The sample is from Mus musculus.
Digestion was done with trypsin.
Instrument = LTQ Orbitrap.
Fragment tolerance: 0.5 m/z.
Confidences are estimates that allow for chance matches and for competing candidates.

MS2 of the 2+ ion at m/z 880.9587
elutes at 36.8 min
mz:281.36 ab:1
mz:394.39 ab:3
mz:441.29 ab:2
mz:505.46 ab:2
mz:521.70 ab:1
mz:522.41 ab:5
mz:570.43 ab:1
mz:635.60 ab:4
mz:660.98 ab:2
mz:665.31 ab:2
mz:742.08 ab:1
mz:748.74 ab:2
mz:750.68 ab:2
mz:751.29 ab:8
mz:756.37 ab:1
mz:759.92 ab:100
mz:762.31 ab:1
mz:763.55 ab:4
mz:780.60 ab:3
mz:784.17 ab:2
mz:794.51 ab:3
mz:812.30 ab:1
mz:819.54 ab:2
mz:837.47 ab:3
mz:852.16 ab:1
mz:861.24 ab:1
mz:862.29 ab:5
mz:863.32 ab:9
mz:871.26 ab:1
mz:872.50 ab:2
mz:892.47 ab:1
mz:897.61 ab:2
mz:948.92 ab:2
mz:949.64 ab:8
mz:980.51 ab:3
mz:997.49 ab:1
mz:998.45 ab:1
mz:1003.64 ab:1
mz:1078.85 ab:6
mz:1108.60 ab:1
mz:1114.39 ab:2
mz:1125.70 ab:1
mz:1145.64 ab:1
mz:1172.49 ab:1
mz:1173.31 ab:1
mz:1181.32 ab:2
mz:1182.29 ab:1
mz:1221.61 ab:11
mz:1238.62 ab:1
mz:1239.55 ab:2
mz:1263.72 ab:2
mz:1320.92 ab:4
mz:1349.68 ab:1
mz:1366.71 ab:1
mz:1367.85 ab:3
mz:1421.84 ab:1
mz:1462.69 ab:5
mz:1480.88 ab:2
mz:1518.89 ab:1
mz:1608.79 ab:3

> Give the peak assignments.
y(3) +LQK[+6.0201] 394.39
y(4) +Q 522.41
y(5) +L 635.60
y(6) +Q 763.55
y(8) +GE 949.64
y(9) +E 1078.85
y(11) +GQ 1263.72
y(12) +G 1320.92
y(14)(2+) +PT 759.92
b(4) 441.29
b(12) 1239.55
b(13) +Q 1367.85
b(14) +L 1480.88
b(15) +Q 1608.79
y(14)-H2O(2+) 751.29
b(8)-H2O 794.51
b(10)-H2O 980.51
b(12)-H2O 1221.61
b(14)-H2O 1462.69

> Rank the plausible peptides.
ELPTGGQEGEQLQLQK[+6.0201]
Confidence in the match: very high

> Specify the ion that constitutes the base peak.
m/z 759.92 is assigned as y(14)(2+), that is, the last 14 residues (PTGGQEGEQLQLQK), charge 2+.

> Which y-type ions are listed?
y3, y4, y5, y6, y8, y9, y11, y12 and y14.